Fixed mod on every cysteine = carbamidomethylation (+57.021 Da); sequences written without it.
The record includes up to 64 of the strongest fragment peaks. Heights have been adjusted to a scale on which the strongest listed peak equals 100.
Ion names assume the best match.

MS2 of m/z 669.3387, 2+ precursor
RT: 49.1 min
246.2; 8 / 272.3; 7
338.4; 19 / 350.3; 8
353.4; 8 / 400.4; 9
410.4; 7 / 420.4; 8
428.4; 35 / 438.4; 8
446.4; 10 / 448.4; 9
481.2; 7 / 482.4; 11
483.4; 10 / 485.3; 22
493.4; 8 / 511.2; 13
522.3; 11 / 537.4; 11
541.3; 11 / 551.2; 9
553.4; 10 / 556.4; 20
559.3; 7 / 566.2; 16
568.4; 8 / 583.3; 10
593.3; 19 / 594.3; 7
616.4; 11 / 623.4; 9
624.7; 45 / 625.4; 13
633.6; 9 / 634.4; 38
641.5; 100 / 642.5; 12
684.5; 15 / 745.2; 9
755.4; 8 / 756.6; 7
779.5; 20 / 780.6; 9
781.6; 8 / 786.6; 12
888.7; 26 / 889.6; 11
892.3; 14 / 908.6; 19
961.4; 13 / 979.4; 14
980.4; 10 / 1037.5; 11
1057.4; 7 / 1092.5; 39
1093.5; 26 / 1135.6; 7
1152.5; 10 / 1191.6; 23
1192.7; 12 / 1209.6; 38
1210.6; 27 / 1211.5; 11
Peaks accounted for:
* 246.2 = y2
* 446.4 = y4
* 593.3 = y5
* 779.5 = y6
* 908.6 = y7
* 1037.5 = y8
* 1152.5 = y9
* 1209.6 = y10
* 559.3 = b5
* 745.2 = b6
* 892.3 = b7
* 979.4 = b8
* 1092.5 = b9
* 1191.6 = b10
* 428.4 = y4-18
* 1135.6 = y9-17
* 541.3 = b5-18
* 961.4 = b8-18
* 481.2 = b8-18(2+)
* 594.3 = y5 isotope
* 780.6 = y6 isotope
* 980.4 = b8 isotope
* 1093.5 = b9 isotope
* 1192.7 = b10 isotope
* 1210.6 = y10 isotope
Rank 1: KGDEEWFSIVK - 99%
Modified residues: none; Theoretical neutral mass: 1336.6663 Da; Mass error: -2.6 ppm; Matched intensity: 41%; Bonds covered: 10 of 10; Source protein: Amino-acid ABC transporter-binding protein YhdW (yhdW, Q88NB5); Neutral mass: 1336.663 Da; Order taken from the database: none

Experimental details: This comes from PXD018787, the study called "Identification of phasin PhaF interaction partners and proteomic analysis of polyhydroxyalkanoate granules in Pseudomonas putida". Origin (species): Pseudomonas putida KT2440. Sample conditions: strain: KT2440; material: PHA granules; medium: M63 nitrogen-limited minimal medium with 15 mM sodium octanoate; time: 24 hours; extract: sucrose gradient granule isolation. Digestion protease: trypsin. Instrument: LTQ Orbitrap Velos, CID. Fragment masses are of low resolution, good to about 0.5 m/z.